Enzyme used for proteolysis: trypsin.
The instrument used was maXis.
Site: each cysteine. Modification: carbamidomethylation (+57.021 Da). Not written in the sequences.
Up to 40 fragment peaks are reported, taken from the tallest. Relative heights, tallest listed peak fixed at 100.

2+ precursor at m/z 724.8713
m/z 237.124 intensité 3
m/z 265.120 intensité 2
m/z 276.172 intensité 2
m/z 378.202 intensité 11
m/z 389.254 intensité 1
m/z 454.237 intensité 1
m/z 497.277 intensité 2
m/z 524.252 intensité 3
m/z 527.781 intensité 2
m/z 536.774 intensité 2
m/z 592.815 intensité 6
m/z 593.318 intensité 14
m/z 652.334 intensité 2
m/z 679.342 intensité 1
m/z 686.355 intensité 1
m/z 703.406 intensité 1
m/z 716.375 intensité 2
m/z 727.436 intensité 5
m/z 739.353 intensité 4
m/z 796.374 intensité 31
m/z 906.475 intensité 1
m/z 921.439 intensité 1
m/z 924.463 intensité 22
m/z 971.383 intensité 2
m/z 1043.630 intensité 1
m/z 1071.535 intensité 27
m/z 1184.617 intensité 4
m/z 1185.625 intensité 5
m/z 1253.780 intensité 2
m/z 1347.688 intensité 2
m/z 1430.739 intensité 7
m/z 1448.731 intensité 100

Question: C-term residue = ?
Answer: Arginine [R].

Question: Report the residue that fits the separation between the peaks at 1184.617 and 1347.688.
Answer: The gap equals 163.071 and corresponds to tyrosine (Y), which has a residue mass of 163.063.

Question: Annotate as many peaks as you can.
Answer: 237.124 (a2); 265.120 (b2); 276.172 (internal FK); 378.202 (b3); 389.254 (internal LFK); 454.237 (b8-H2O^2); 592.815 (y9^2); 739.353 (y5); 796.374 (y6); 924.463 (y7); 1071.535 (y8); 1184.617 (y9); 1347.688 (y10); 1448.731 (p)

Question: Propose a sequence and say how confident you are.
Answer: TYLFKGSQYWR
Match probability: 0.99